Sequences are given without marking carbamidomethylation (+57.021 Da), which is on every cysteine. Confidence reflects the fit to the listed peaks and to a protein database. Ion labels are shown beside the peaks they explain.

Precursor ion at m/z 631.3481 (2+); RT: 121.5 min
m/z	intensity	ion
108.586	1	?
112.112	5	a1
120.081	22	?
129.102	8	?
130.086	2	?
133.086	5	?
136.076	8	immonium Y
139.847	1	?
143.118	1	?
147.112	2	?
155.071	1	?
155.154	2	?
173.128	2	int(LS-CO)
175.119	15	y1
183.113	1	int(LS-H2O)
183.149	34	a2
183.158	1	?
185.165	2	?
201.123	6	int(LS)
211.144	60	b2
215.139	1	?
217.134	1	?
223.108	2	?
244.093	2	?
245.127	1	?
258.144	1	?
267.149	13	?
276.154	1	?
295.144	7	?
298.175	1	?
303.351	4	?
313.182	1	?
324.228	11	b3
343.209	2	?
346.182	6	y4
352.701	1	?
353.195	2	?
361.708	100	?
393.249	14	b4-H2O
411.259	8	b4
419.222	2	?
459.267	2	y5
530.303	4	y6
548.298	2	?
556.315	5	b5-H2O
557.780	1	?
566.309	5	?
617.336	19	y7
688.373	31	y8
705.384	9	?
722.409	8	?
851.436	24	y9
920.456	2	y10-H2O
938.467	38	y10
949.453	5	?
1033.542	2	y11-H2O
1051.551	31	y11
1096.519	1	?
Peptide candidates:
#1 [+26.0157]-LALSYASAIGGGR	fairly high
Mods: an acetaldehyde adduct on the N-terminus
Theoretical neutral mass: 1260.6826 Da
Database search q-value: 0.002
From protein: Ketol-acid reductoisomerase (NADP(+)) (ilvC, B9LA88)
Residues: 164-176

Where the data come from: Organism of origin: Nautilia sp. PV-1. Cells lysed in Laemmli buffer with sonication and urea, SDS-PAGE gel bands trypsin-digested, peptides desalted on a precolumn and separated on a 75 µm nano column; label-free spectral counting on Q Exactive HF with nanoelectrospray. Protease for the digest: trypsin. The mass spectrometer was Q Exactive HF.